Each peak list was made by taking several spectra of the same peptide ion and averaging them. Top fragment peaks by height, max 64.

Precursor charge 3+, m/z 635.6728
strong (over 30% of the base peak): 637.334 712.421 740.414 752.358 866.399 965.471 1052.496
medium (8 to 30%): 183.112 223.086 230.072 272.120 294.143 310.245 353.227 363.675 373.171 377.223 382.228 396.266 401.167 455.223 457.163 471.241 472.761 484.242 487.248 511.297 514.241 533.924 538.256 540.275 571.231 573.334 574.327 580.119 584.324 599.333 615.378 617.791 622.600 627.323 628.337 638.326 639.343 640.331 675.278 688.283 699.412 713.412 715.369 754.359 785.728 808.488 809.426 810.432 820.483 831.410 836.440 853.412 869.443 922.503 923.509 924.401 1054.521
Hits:
1. GVDEILLISVNDPFVM(ox)K: firm, 99%
Mods: oxidation on M16
Share of listed intensity explained: 48%
Cleavages seen: 12 of 16
Peak identities:
272.120  b3
294.143  y2
373.171  a4
401.167  b4
471.241  internal DEIL
514.241  b5
540.275  y4
573.334  y5-CH4SO
599.333  a6
627.323  b6
637.334  y5
712.421  a7
713.412  a7+i
740.414  b7
752.358  y6
866.399  y7
922.503  b9-H2O
965.471  y8
1052.496  y9

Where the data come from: The specimen is from Zea mays. Precursors were fragmented using CID.